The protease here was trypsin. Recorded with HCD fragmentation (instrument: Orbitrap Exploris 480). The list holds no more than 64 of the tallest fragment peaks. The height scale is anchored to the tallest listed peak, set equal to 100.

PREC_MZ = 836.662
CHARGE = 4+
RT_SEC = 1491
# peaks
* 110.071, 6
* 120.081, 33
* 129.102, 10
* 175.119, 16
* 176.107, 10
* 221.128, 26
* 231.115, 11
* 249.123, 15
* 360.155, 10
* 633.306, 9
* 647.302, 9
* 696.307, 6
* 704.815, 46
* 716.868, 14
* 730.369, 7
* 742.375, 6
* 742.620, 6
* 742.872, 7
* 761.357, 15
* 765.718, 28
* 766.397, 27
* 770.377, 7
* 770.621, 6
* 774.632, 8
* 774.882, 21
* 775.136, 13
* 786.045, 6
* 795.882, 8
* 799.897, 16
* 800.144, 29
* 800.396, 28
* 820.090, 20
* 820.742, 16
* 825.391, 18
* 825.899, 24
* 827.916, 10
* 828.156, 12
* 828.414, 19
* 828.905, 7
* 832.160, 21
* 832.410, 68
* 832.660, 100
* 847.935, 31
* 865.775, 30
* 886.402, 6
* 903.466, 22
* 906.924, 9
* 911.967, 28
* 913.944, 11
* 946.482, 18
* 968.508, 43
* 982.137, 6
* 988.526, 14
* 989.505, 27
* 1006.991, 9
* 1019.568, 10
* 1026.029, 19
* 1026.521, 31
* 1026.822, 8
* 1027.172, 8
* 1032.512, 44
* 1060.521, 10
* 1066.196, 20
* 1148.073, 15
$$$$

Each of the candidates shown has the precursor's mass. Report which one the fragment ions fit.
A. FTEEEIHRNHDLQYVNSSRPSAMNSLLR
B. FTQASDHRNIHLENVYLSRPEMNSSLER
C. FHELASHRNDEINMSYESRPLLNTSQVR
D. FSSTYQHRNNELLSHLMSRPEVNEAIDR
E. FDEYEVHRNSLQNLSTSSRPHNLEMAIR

Answer: A

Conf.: firm
Peak annotations: 175.119 (y1) | 988.526 (y9) | 716.868 (y13^2) | 766.397 (y14^2) | 847.935 (y15^2) | 911.967 (y16^2) | 968.508 (y17^2) | 1026.029 (y18^2) | 820.090 (y21^3) | 865.775 (y22^3) | 903.466 (y23^3) | 946.482 (y24^3) | 989.505 (y25^3) | 742.375 (y25^4) | 1032.512 (y26^3) | 774.632 (y26^4) | 1066.196 (y27^3) | 799.897 (y27^4) | 249.123 (b2) | 886.402 (b7) | 647.302 (b10^2) | 704.815 (b11^2) | 761.357 (b12^2) | 825.391 (b13^2) | 906.924 (b14^2) | 786.045 (b19^3) | 231.115 (b2-H2O) | 360.155 (b3-H2O) | 696.307 (b11-NH3^2) | 221.128 (a2) | 832.160 (p-H2O^4) | 832.410 (p-NH3^4) | 110.071 (Imm-H) | 120.081 (Imm-F) | 742.620 (y25^4 M+1) | 742.872 (y25^4 M+2) | 774.882 (y26^4 M+1) | 775.136 (y26^4 M+2) | 800.144 (y27^4 M+1) | 800.396 (y27^4 M+2) | 825.899 (b13^2 M+1) | 832.660 (p-NH3^4 M+1)